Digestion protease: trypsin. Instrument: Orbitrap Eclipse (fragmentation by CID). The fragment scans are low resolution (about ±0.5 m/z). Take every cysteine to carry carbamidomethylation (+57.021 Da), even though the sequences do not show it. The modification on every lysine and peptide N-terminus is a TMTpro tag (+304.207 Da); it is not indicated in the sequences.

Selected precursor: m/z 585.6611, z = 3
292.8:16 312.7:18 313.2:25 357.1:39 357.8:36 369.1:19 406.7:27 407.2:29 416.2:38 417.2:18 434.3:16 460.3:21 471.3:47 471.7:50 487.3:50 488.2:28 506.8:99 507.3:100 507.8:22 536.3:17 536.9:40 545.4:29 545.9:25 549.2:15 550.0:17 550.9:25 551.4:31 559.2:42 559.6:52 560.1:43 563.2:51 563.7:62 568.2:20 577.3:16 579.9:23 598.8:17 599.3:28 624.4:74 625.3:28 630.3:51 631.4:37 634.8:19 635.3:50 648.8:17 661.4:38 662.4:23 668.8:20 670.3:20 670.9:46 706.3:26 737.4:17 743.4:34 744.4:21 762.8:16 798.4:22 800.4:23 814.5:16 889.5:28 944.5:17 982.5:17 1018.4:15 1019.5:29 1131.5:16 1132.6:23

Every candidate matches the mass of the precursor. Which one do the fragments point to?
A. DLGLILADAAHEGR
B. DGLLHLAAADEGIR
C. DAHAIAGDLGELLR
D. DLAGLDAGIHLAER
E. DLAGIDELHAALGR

Choice E (DLAGIDELHAALGR). Matched b and y fragment ions: 2 for A, 2 for B, 2 for C, 7 for D and 15 for E.

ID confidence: 99%
Fragment ions: 416.2 -> y4, 487.3 -> y5, 624.4 -> y6, 312.7 -> y6^2, 737.4 -> y7, 369.1 -> y7^2, 668.8 -> y13^2, 661.4 -> b4, 889.5 -> b6, 1018.4 -> b7, 1131.5 -> b8, 635.3 -> b9^2, 670.3 -> b10^2, 706.3 -> b11^2, 762.8 -> b12^2, 579.9 -> prec-18^3, 625.3 -> y6 iso1